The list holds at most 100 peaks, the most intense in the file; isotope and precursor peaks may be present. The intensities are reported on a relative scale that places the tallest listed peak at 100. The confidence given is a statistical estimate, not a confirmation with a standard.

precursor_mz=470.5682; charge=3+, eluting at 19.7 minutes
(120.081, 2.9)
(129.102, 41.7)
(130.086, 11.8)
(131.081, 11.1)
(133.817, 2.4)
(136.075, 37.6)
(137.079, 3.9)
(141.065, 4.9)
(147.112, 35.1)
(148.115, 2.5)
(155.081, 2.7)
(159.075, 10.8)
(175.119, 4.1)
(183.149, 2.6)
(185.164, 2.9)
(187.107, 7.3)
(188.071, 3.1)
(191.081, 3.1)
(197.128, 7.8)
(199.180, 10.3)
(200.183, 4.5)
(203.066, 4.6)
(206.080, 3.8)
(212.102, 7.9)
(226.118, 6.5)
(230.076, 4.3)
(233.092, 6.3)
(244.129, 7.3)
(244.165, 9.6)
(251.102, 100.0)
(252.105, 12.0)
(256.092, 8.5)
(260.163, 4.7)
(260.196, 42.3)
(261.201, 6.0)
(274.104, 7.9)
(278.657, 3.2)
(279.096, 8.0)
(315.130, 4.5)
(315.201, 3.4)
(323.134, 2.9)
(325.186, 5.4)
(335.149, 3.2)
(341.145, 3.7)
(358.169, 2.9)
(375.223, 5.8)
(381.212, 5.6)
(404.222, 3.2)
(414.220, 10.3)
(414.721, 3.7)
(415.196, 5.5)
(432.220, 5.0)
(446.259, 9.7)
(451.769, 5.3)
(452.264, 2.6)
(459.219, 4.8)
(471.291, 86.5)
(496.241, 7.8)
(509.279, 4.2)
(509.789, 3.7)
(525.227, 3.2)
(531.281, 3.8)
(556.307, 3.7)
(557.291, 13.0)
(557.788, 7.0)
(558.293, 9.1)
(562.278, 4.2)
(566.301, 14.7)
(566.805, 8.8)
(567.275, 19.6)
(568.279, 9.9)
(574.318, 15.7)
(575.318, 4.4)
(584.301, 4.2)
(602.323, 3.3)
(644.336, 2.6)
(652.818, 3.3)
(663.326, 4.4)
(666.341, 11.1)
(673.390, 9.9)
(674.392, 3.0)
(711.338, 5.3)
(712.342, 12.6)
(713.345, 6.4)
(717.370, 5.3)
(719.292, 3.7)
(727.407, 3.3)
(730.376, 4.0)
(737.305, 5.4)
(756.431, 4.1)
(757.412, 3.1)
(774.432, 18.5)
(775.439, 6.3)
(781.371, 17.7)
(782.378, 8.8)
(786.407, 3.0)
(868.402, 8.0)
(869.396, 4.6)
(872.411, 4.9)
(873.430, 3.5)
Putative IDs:
1. DYNDKTVQADIK, near certain
PTMs: none | Calculated monoisotopic mass: 1408.6834 Da | Bond coverage: 10 of 11 | Measured neutral mass: 1408.683 Da
Peak identities: [(251.102, "a(2)"), (260.196, "y(2)"), (129.102, "y(1)-H2O"), (136.075, "imm Y"), (147.112, "y(1)"), (774.432, "y(7)"), (574.318, "y(5)"), (566.301, "y(10) 2+"), (557.291, "y(5)-NH3"), (252.105, "a(2) iso1"), (130.086, "y(1)-NH3"), (673.390, "y(6)"), (446.259, "y(4)"), (558.293, "y(5)-NH3 iso1"), (566.805, "y(10) 2+ iso1"), (279.096, "b(2)"), (244.129, "int(DK)"), (775.439, "y(7) iso1"), (261.201, "y(2) iso1"), (375.223, "y(3)"), (737.305, "b(6)"), (451.769, "y(8) 2+"), (459.219, "int(NDKT)"), (315.130, "int(QAD)"), (575.318, "y(5) iso1"), (230.076, "int(ND)"), (509.279, "y(9) 2+"), (137.079, "imm Y iso1"), (556.307, "y(5)-H2O"), (719.292, "b(6)-H2O"), (278.657, "y(5)-H2O 2+"), (757.412, "y(7)-NH3"), (674.392, "y(6) iso1"), (358.169, "int(NDK)"), (148.115, "y(1) iso1")]

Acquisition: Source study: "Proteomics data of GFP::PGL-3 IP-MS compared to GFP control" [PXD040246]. The sample originates from Caenorhabditis elegans. enzyme=trypsin. Tandem mass spectra were obtained on Orbitrap Exploris 480 by means of HCD fragmentation.